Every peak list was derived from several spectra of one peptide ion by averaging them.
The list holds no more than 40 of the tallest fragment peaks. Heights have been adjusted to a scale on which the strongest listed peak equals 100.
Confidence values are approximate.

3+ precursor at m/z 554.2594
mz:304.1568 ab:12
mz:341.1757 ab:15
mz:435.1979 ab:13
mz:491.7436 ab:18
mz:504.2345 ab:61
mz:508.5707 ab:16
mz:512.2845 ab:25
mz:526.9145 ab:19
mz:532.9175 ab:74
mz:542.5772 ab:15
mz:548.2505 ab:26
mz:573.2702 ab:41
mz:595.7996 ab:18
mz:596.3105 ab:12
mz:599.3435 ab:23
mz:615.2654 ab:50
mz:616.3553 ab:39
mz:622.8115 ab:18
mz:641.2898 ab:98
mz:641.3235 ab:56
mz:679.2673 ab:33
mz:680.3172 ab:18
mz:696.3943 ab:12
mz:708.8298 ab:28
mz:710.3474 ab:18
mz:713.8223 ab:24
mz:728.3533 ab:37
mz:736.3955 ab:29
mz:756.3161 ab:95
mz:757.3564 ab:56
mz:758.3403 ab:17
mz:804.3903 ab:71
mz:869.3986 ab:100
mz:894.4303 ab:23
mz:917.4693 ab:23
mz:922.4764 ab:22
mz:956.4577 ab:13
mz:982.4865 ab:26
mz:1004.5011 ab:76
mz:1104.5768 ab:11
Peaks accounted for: y2 +ER (304.16), y4 +AE (504.23), y5 +H (641.29), y6 +D (756.32), y7 +L (869.40), y7++ (435.20), y8 +I (982.49), y8++ (491.74), y9++ +Y (573.27), y10++ +V (622.81), y11++ +D (680.32), y12++ +G (708.83), y13++ +P (757.36), b6 (679.27), b6-CH4SO (615.27), b7-CH4SO (728.35), b9-CH4SO (956.46), prec-CH4SO+++ (532.92), prec-H2O+++ (548.25)
Rank 1: M(ox)PGDVYILDHAEER (secure, 99%)
Mods: oxidation on M1 | Molecular formula: C71H109N19O25S | Calculated mass: 1659.7563 Da | Backbone bonds with an ion: 11 of 13 | Stretches of unproven order: A11-E12, E13-R14

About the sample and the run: The biological material was derived from Zea mays. MS2 fragmentation method: CID.